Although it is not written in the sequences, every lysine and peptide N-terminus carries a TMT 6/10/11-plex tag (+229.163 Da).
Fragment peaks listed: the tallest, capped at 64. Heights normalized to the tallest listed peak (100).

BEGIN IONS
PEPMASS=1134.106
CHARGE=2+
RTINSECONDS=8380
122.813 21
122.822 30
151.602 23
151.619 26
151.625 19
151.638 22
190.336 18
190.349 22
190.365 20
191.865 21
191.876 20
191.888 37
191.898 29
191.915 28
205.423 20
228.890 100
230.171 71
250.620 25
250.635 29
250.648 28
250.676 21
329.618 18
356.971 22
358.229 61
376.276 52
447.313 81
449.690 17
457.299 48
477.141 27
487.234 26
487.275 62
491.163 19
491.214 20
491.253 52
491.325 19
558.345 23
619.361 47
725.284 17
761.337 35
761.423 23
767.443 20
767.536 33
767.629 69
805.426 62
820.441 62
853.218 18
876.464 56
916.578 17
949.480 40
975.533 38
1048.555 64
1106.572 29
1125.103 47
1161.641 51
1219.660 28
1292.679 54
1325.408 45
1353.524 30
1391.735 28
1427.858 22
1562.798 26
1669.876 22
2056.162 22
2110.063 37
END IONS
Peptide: QVTFDEVIMVAGEGDAK (prob. 99%)
Elemental formula: C94[13C]8H165N21[15N]2O32S; Intensity explained: 44%; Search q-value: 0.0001; Protein match: Large ribosomal subunit protein bL21 (rplU, A0A0D6UE79); Position in protein: 32-48; Observed mass: 2266.197 Da
Assignments: tag ion at 230.171; b1 at 358.229; y1 at 376.276; y2 at 447.313; b2 at 457.299; internal FDEV at 491.214; b3 at 558.345; y4 at 619.361; y6 at 805.426; b5 at 820.441; y7 at 876.464; b6 at 949.480; y8 at 975.533; b7 at 1048.555; y9 at 1106.572; precursor-18^2 at 1125.103; b8 at 1161.641; y10 at 1219.660; b9 at 1292.679; b10 at 1391.735; y13 at 1562.798

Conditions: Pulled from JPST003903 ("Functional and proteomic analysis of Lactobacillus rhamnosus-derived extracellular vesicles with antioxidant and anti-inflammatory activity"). Taxon: Lacticaseibacillus rhamnosus. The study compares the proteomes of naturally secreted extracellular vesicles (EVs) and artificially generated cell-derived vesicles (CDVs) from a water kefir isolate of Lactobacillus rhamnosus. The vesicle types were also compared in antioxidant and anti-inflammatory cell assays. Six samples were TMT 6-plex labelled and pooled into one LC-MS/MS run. Experimental condition: strain: BS-Pro-8 (KCTC 15876BP); material: bacterial vesicles (extracellular vesicles and cell-derived vesicles, pooled); method: TMT 6-plex, nano-LC C18, Orbitrap Exploris 480; tmt channels: extracellular vesicles and cell-derived vesicles. Proteolysis was carried out with trypsin. Fragmentation was done with HCD.